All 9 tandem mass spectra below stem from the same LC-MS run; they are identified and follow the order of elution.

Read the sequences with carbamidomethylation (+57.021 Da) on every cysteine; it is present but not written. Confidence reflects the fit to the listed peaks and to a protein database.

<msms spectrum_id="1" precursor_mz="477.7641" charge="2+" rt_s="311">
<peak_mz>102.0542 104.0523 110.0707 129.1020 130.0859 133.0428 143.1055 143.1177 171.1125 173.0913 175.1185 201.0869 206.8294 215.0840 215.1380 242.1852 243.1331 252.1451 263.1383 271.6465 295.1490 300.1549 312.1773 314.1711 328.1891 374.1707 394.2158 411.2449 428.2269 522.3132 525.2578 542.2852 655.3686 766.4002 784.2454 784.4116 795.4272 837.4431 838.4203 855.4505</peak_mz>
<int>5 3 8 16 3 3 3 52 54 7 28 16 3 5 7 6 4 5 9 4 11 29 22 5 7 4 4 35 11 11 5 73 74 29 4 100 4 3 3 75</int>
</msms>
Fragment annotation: 175.12 -> y1 | 312.18 -> y2 | 411.24 -> y3 | 542.29 -> y4 | 271.65 -> y4^2+ | 655.37 -> y5 | 328.19 -> y5^2+ | 784.41 -> y6 | 855.45 -> y7 | 428.23 -> y7^2+ | 171.11 -> b2 | 300.15 -> b3 | 295.15 -> y2-17 | 394.22 -> y3-17 | 525.26 -> y4-17 | 766.40 -> y6-18 | 837.44 -> y7-18 | 838.42 -> y7-17 | 143.12 -> a2 | 173.09 -> int(AE-28) | 201.09 -> int(AE) | 215.14 -> int(EL-28) | 243.13 -> int(EL) | 314.17 -> int(AEL) | 374.17 -> int(ELM) | 102.05 -> immonium E | 104.05 -> immonium M | 110.07 -> immonium H
Proposed sequence: VAELMVHR - 99%
Modifications: none
Molecular formula: C41H71N13O11S
Explained intensity: 91%
Observed mass: 953.514 Da

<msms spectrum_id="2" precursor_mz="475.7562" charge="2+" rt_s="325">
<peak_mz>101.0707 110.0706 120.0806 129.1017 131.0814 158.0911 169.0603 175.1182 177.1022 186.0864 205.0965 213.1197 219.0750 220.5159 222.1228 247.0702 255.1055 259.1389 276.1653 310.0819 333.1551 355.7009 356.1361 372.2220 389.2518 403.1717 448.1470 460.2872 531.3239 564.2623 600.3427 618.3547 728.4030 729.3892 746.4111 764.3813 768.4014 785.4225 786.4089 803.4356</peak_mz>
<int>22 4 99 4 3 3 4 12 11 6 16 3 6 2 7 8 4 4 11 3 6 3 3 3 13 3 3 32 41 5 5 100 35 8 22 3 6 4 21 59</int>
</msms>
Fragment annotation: 175.12 -> y1 | 276.17 -> y2 | 389.25 -> y3 | 460.29 -> y4 | 531.32 -> y5 | 618.35 -> y6 | 746.41 -> y7 | 803.44 -> y8 | 205.10 -> b2 | 333.16 -> b3 | 158.09 -> y1-17 | 259.14 -> y2-17 | 372.22 -> y3-17 | 600.34 -> y6-18 | 728.40 -> y7-18 | 729.39 -> y7-17 | 785.42 -> y8-18 | 786.41 -> y8-17 | 177.10 -> a2 | 186.09 -> int(GQ) | 101.07 -> immonium Q | 120.08 -> immonium F
Proposed sequence: FGQSAALTR - 99%
Modifications: none
Molecular formula: C41H67N13O13
Explained intensity: 88%
Observed mass: 949.498 Da

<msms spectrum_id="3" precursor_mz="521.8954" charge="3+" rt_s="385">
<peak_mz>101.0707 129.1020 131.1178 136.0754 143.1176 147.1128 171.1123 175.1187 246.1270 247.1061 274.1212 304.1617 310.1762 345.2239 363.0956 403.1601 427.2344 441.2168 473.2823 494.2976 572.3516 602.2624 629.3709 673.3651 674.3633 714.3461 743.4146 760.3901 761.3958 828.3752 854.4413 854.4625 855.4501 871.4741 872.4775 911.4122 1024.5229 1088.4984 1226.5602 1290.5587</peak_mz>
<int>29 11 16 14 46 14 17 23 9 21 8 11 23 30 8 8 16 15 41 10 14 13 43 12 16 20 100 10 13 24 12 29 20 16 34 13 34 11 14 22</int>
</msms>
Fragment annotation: 175.12 -> y1 | 304.16 -> y2 | 441.22 -> y3 | 828.38 -> y6 | 1088.50 -> y8 | 602.26 -> y9^2+ | 1290.56 -> y10 | 274.12 -> b2 | 911.41 -> y7-64 | 1226.56 -> y10-64 | 246.13 -> a2
Proposed sequence: LCSDLM(+15.99)NCLHER - 99%
Modifications: oxidation on M6
Molecular formula: C61H102N20O22S3
Explained intensity: 19%
Observed mass: 1562.664 Da

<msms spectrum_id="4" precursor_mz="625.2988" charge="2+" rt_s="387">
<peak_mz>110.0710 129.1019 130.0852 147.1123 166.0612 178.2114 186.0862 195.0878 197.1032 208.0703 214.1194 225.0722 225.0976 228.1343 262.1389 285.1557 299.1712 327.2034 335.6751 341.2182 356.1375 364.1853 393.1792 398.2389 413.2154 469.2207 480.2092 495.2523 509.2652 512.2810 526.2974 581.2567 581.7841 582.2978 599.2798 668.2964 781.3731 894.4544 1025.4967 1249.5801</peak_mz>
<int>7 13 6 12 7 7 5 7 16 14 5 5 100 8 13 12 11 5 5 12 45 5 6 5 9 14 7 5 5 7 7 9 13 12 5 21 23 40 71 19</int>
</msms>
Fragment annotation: 147.11 -> y1 | 262.14 -> y2 | 393.18 -> y3 | 480.21 -> y4 | 581.26 -> y5 | 781.37 -> y7 | 894.45 -> y8 | 1025.50 -> y9 | 581.78 -> y10^2+ | 225.10 -> b2 | 356.14 -> b3 | 469.22 -> b4 | 129.10 -> y1-18 | 130.09 -> y1-17 | 197.10 -> a2 | 1249.58 -> prec | 110.07 -> immonium H
Proposed sequence: SHMLLSTSMDK - 99%
Modifications: none
Molecular formula: C51H88N14O18S2
Explained intensity: 69%
Observed mass: 1248.583 Da

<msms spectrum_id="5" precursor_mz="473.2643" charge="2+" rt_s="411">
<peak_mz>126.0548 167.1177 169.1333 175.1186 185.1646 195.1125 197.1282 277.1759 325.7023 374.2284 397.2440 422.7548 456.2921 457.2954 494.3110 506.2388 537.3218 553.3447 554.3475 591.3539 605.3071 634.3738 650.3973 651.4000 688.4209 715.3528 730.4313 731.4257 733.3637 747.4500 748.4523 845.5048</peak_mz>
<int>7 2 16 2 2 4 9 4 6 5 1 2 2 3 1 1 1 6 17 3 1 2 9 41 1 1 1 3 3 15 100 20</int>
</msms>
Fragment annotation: 175.12 -> y1 | 506.24 -> y4 | 605.31 -> y5 | 733.36 -> y6 | 715.35 -> y6-18 | 185.16 -> a2
Proposed sequence: LVQVAMER - 90%
Modifications: none
Molecular formula: C40H72N12O12S
Explained intensity: 4%
Observed mass: 944.514 Da

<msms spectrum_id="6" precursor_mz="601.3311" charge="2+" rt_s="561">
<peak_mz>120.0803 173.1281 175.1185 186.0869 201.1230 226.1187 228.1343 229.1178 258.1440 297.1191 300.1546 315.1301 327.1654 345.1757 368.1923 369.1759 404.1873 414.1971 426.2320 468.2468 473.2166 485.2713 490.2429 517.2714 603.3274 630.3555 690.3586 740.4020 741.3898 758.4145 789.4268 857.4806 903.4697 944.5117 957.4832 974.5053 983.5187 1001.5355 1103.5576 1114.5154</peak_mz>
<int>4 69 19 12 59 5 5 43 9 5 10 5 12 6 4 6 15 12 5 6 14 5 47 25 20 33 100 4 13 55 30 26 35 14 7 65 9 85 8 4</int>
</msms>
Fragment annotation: 175.12 -> y1 | 404.19 -> y3 | 517.27 -> y4 | 630.36 -> y5 | 758.41 -> y6 | 857.48 -> y7 | 944.51 -> y8 | 1001.54 -> y9 | 201.12 -> b2 | 258.14 -> b3 | 345.18 -> b4 | 740.40 -> y6-18 | 741.39 -> y6-17 | 983.52 -> y9-18 | 327.17 -> b4-18 | 426.23 -> b5-18 | 173.13 -> a2 | 228.13 -> int(VQ)
Proposed sequence: SLGSVQLINDR - 99%
Modifications: none
Molecular formula: C50H88N16O18
Explained intensity: 51%
Observed mass: 1200.648 Da

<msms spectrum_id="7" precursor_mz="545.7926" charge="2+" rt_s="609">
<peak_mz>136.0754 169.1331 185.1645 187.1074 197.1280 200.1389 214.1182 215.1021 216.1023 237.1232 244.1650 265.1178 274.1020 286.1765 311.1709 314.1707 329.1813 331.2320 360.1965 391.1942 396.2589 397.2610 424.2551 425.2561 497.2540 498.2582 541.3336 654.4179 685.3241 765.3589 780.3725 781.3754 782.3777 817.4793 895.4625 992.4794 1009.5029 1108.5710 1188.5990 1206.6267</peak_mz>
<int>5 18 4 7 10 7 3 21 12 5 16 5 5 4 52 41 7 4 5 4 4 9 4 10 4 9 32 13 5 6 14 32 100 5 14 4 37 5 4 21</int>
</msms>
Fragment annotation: 244.17 -> y2 | 541.33 -> y5 | 654.42 -> y6 | 817.48 -> y7 | 274.10 -> b3 | 136.08 -> immonium Y
Proposed sequence: GDTYIPSLPK - 90%
Modifications: none
Molecular formula: C50H79N11O16
Explained intensity: 14%
Observed mass: 1089.571 Da

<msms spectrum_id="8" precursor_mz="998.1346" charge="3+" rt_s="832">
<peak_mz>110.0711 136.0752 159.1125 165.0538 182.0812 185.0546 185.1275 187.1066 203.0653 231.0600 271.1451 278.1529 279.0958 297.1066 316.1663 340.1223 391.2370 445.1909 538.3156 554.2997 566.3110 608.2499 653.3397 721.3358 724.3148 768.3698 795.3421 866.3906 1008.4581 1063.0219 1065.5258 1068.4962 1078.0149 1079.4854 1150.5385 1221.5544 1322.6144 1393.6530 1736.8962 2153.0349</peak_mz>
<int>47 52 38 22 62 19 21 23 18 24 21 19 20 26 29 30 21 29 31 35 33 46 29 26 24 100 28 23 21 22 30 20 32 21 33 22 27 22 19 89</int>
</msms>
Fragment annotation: 182.08 -> y1 | 297.11 -> y2 | 185.13 -> b2 | 316.17 -> b3 | 566.31 -> b5 | 653.34 -> b6 | 768.37 -> b7 | 1065.53 -> b10 | 2153.03 -> b21 | 279.10 -> y2-18 | 538.32 -> a5 | 159.11 -> int(SV-28) | 185.05 -> int(SD-18) | 187.11 -> int(SV) | 203.07 -> int(SD) | 231.06 -> int(DD) | 340.12 -> int(HSD) | 110.07 -> immonium H | 136.08 -> immonium Y
Proposed sequence: ALMLHSDPSILGYSLHGSSGEIESVDDY - 90%
Modifications: none
Molecular formula: C130H198N32O47S
Explained intensity: 57%
Observed mass: 2991.382 Da
Likely interfering peptide: SCGVSLATAAAAAAAFGDEEK/2 at m/z 998.97, with 724.31 -> y6 | 795.34 -> y7 | 866.39 -> y8 | 1008.46 -> y10 | 1150.54 -> y12 | 1322.61 -> y14 | 1393.65 -> y15

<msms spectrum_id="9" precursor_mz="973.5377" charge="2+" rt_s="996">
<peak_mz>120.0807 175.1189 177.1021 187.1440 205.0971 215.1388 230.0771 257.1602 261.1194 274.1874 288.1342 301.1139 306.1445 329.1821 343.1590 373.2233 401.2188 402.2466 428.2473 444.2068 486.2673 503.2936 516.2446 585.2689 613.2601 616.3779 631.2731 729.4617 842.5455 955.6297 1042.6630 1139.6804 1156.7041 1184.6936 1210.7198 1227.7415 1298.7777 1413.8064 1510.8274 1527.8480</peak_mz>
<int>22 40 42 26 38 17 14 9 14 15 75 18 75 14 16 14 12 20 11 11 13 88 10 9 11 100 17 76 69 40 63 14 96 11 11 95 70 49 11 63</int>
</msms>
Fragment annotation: 175.12 -> y1 | 274.19 -> y2 | 402.25 -> y3 | 503.29 -> y4 | 616.38 -> y5 | 729.46 -> y6 | 842.55 -> y7 | 955.63 -> y8 | 1042.66 -> y9 | 1156.70 -> y10 | 1227.74 -> y11 | 1298.78 -> y12 | 1413.81 -> y13 | 1527.85 -> y14 | 205.10 -> b2 | 306.14 -> b3 | 257.16 -> y2-17 | 486.27 -> y4-17 | 1139.68 -> y10-17 | 1210.72 -> y11-17 | 1510.83 -> y14-17 | 288.13 -> b3-18 | 401.22 -> b4-18 | 516.24 -> b5-17 | 631.27 -> b6-17 | 177.10 -> a2 | 187.14 -> int(TL-28) | 215.14 -> int(TL) | 230.08 -> int(ND) | 301.11 -> int(NDA) | 329.18 -> int(TLN) | 343.16 -> int(LND) | 428.25 -> int(NSLL) | 444.21 -> int(TLND) | 120.08 -> immonium F
Proposed sequence: GFTLNDAANSLLIITQVR - 99%
Modifications: none
Molecular formula: C86H144N24O27
Explained intensity: 96%
Observed mass: 1945.061 Da

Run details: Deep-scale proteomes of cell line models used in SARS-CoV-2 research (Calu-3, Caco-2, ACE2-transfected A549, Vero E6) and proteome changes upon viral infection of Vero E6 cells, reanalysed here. Digested with trypsin. Note that the instrument was Orbitrap Fusion Lumos.